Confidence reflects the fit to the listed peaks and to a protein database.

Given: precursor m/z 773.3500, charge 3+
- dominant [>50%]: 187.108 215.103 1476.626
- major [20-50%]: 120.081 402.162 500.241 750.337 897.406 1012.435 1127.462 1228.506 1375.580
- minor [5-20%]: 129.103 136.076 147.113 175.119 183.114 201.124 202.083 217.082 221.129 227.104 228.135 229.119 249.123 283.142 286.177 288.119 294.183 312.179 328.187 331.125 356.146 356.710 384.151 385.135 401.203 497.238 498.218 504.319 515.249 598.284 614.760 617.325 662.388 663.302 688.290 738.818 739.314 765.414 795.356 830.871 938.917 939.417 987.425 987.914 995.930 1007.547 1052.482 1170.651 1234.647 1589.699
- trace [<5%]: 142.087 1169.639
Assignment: DVINSEAITFTDDFSYGMHR [99%]
Formula: C101H148N26O35S
Precursor mass error: -1.7 ppm
Bonds covered: 16 of 19
Source protein: Methionine-R-sulfoxide reductase B3 (MSRB3, Q8IXL7)
Location: 111-130
Measured neutral mass: 2317.028 Da
Residues whose order the peaks leave open: D1-V2, S5-E6, G17-M18
Ion assignments: 187.108 a2+, 215.103 b2+, 1476.626 y12+, 1228.506 y10+, 1375.580 y11+, 1127.462 y9+, 750.337 y6+, 402.162 NSEA internal, 120.081 imm F, 897.406 y7+, 500.241 y4+, 1012.435 y8+, 288.119 SEA internal, 739.314 y12++ isotope, 738.818 y12++, 202.083 NS internal, 175.119 y1+, 663.302 y5+, 228.135 IN internal, 328.187 b3+, 217.082 SE internal, 795.356 y13++, 939.417 y16++ isotope, 221.129 TF-CO internal, 331.125 NSE internal, 830.871 y14++, 136.076 imm Y, 688.290 y11++, 249.123 TF internal, 312.179 y2+, 1589.699 y13+, 995.930 y17++, 987.425 y17-NH3++, 614.760 y10++, 938.917 y16++, 1052.482 y18++, 286.177 AIT internal, 401.203 SEAI internal

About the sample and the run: This one is from Homo sapiens. Which fragmentation method? HCD.